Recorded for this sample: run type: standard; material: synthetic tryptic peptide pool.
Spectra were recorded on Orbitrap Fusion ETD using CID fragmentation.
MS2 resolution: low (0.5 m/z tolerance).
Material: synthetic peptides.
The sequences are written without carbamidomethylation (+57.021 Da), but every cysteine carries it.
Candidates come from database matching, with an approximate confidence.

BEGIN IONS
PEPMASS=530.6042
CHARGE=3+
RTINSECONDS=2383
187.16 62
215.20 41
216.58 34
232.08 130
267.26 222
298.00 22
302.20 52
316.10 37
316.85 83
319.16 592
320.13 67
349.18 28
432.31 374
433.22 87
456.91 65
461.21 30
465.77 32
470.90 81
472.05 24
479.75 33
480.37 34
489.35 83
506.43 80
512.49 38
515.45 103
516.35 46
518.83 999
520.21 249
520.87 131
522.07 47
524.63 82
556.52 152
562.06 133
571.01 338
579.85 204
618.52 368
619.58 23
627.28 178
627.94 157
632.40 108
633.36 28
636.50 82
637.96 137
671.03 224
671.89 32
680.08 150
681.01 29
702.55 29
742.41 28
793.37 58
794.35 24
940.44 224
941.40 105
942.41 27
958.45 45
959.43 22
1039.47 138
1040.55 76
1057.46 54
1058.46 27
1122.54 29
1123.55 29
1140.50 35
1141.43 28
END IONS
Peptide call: EGEYGKFFVTISGR
Certainty: 0.99
Elemental formula: C73H108N18O22 | Calculated monoisotopic mass: 1588.7886 Da | Precursor mass error: +1.4 ppm | Share of listed intensity explained: 77% | Cleavages seen: 8 of 13 | Neutral mass: 1588.791 Da | Order not fixed by the main ion series: E1-G2, G5-F8, G13-R14
Fragment matches:
| m/z | ion |
|---|---|
| 187.16 | b(2) |
| 215.20 | y(2)-NH3 |
| 232.08 | y(2) |
| 267.26 | y(5)²⁺ |
| 302.20 | y(3)-NH3 |
| 316.10 | b(3) |
| 316.85 | y(6)²⁺ |
| 319.16 | y(3) |
| 432.31 | y(4) |
| 433.22 | y(4)+i |
| 461.21 | b(4)-H2O |
| 470.90 | b(8)-H2O²⁺ |
| 479.75 | b(8)²⁺ |
| 518.83 | y(9)-H2O²⁺ |
| 520.21 | b(9)-H2O²⁺ |
| 524.63 | precursor-H2O³⁺ |
| 556.52 | y(10)²⁺ |
| 571.01 | b(10)-H2O²⁺ |
| 579.85 | b(10)²⁺ |
| 627.28 | b(11)-H2O²⁺ |
| 632.40 | y(6) |
| 633.36 | y(6)+i |
| 636.50 | b(11)²⁺ |
| 637.96 | y(11)²⁺ |
| 671.03 | b(12)-H2O²⁺ |
| 680.08 | b(12)²⁺ |
| 702.55 | y(12)²⁺ |
| 793.37 | b(7)-H2O |
| 940.44 | b(8)-H2O |
| 941.40 | b(8)-H2O+i |
| 958.45 | b(8) |
| 959.43 | b(8)+i |
| 1039.47 | b(9)-H2O |
| 1040.55 | b(9)-H2O+i |
| 1057.46 | b(9) |
| 1058.46 | b(9)+i |
| 1140.50 | b(10)-H2O |
| 1141.43 | b(10)-H2O+i |